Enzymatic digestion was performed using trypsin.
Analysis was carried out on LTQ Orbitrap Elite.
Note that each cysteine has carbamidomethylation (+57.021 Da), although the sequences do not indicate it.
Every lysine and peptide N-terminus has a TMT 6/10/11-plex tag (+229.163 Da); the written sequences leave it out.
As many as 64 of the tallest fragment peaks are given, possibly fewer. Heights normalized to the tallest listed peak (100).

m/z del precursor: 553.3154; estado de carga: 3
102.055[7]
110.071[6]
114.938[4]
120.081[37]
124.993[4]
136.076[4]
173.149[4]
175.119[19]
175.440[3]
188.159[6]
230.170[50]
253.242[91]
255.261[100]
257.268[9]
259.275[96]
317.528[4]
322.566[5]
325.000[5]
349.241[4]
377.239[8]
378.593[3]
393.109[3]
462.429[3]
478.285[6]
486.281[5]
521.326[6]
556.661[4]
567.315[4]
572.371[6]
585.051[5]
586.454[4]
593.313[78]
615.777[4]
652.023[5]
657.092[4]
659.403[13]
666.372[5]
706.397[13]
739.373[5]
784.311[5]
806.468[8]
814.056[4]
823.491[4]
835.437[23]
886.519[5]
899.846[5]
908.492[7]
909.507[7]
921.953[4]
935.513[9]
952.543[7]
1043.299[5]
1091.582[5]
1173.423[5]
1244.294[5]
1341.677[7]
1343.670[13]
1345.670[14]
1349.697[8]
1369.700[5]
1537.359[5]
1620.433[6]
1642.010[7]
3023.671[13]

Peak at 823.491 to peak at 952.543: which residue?
Difference 129.052, in line with glutamate (E) (residue mass 129.043).

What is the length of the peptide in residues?
10 residues in total.

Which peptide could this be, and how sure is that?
{"FTDIEFSGKR": "high, 99%"}

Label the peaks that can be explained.
m/z 102.055: imm. E
m/z 120.081: imm. F
m/z 175.119: y1
m/z 230.170: whole tag
m/z 349.241: a1
m/z 377.239: b1
m/z 478.285: b2
m/z 572.371: y3-NH3
m/z 593.313: b3
m/z 659.403: y4-NH3
m/z 706.397: b4
m/z 806.468: y5-NH3
m/z 823.491: y5
m/z 835.437: b5
m/z 935.513: y6-NH3
m/z 952.543: y6

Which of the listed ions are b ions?
b1, b2, b3, b4 and b5.

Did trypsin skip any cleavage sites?
Uncut after K9; total 1.